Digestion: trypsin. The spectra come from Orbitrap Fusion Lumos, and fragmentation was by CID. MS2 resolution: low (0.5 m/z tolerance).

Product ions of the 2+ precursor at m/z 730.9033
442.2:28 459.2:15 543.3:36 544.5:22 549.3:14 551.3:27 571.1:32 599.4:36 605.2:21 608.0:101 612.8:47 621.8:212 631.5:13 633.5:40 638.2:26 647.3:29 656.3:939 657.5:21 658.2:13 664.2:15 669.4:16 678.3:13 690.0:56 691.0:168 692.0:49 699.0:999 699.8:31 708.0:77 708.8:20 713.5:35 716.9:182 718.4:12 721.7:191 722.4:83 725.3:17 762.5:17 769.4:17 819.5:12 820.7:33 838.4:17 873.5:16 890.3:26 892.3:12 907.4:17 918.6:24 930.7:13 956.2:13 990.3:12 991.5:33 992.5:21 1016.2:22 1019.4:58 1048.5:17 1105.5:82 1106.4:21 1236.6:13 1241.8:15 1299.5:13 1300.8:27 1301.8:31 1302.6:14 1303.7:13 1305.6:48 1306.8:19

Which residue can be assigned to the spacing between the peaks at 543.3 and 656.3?
The observed gap, 113.0, agrees with the residue mass of leucine or isoleucine (L/I), 113.1.

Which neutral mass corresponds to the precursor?
Subtract 1.00728 from the m/z and multiply the result by 2: 1459.792 Da.

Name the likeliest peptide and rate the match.
(tmtpro)-HTILSPWM(ox)R (prob. 0.90)

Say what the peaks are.
656.3 (b3), 721.7 (precursor-H2O^2), 1019.4 (y8), 543.3 (b2), 442.2 (b1), 657.5 (b3 iso1), 605.2 (y4)

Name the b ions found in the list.
b1, b2 and b3.

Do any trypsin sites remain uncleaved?
Count: 0.

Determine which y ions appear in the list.
y4 and y8.